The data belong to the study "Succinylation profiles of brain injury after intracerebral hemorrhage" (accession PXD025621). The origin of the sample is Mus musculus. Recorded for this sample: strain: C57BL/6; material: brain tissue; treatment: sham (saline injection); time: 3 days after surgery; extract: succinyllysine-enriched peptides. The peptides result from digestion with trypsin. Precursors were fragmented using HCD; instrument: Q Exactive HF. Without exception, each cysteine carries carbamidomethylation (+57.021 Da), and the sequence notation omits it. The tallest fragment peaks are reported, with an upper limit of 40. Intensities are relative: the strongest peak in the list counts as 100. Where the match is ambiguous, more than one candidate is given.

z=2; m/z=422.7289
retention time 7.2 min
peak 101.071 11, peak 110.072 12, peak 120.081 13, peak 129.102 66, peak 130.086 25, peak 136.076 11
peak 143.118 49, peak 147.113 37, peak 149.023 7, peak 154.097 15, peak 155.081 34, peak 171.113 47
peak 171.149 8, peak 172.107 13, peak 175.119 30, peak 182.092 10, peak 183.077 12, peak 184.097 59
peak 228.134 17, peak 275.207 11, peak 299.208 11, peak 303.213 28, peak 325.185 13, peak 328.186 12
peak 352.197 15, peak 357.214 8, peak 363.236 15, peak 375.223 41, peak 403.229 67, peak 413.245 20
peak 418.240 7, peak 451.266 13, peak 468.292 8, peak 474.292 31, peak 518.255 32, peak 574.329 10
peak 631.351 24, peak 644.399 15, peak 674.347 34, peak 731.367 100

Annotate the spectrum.
175.119 y1 +R, 403.229 y2 +K[Succinyl], 518.255 y3 +D, 674.347 y5 +GV, 731.367 y6 +G, 171.113 b2 +LG, 228.134 b3 +G, 143.118 a2

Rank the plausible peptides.
LGGVDK[Succinyl]R
Confidence: 0.90

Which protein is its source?
ADP/ATP translocase 2 (Slc25a5, P51881), residues 100 to 106.

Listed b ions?
b2 and b3.

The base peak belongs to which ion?
The signal at m/z 731.367 is annotated y6: the last 6 residues (GGVDKR), charge 1+.

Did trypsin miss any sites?
Zero.